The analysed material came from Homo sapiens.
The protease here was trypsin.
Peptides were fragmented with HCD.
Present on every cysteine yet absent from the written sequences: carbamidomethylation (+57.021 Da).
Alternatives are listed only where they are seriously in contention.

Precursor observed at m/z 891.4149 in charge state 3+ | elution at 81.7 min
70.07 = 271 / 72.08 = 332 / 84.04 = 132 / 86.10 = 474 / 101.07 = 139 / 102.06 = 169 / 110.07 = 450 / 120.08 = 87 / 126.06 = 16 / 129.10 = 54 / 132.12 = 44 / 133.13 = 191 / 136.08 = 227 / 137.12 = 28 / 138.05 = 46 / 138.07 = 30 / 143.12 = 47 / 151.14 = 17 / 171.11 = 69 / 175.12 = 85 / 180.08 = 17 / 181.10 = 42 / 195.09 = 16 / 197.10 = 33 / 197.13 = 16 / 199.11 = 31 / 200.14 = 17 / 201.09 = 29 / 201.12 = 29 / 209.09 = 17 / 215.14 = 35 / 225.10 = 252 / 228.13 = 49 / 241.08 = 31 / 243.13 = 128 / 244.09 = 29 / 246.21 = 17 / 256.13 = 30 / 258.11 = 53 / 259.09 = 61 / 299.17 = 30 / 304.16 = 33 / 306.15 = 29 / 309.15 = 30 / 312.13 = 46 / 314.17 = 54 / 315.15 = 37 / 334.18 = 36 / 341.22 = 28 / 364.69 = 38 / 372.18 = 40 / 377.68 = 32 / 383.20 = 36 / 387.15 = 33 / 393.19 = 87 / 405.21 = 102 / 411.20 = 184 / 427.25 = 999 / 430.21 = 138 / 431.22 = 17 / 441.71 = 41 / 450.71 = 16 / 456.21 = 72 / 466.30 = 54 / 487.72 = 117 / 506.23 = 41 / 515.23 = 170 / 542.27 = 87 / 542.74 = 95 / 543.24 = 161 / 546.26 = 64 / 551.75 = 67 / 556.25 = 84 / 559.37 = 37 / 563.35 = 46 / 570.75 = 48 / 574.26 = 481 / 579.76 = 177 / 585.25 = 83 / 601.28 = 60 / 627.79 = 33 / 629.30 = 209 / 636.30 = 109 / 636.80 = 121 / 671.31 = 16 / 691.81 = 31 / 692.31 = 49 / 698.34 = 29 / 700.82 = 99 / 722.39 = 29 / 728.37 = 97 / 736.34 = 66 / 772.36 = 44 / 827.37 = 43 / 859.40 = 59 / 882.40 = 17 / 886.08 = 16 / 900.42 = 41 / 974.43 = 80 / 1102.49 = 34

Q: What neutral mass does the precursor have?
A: Neutral mass: 2671.223 Da; formula: (m/z − 1.00728) × 3.

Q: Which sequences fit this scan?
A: HSSVYPTQEELEAVQN(+0.98)MVSHTER (prob. 99%)

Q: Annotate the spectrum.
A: 574.26 (b5); 86.10 (Imm-L/I); 110.07 (Imm-H); 72.08 (Imm-V); 70.07 (Imm-P); 225.10 (b2); 136.08 (Imm-Y); 629.30 (y5); 411.20 (b4); 579.76 (b10++); 515.23 (b9++); 102.06 (Imm-E); 543.24 (y9-NH3++); 101.07 (Imm-Q); 430.21 (y7++); 84.04 (Imm-E-H2O); 243.13 (internal EL); 636.80 (y11++); 487.72 (y8++); 636.30 (b11++); 405.21 (y3); 700.82 (b12++); 728.37 (y6); 542.74 (y9-H2O++); 542.27 (y4); 393.19 (b4-H2O); 175.12 (y1); 556.25 (b5-H2O); 585.25 (internal PTQEE); 974.43 (y8); 456.21 (internal PTQE); 171.11 (internal AV); 551.75 (y9++); 736.34 (b13++); 546.26 (a5); 259.09 (internal EE); 601.28 (y10++); 859.40 (y7); 314.17 (internal LEA); 258.11 (internal QE); 228.13 (internal VQ); 692.31 (b12-H2O++ 13C); 570.75 (b10-H2O++); 143.12 (internal AV-CO); 312.13 (b3); 772.36 (b7); 181.10 (internal PT-H2O); 900.42 (b8); 441.71 (b8-H2O++); 506.23 (b9-H2O++); 372.18 (internal EEL); 364.69 (y6++); 315.15 (y5++); 383.20 (a4); 215.14 (internal EL-CO); 1102.49 (y9); 304.16 (y2); 387.15 (internal QEE); 197.10 (a2); 377.68 (b7-H2O++); 199.11 (internal PT); 241.08 (internal EE-H2O); 691.81 (b12-H2O++); 299.17 (internal AVQ); 698.34 (internal PTQEEL); 306.15 (y5-H2O++); 201.09 (internal EA); 244.09 (internal QN(+0.98)); 200.14 (internal VQ-CO); 671.31 (b6); 450.71 (b8++)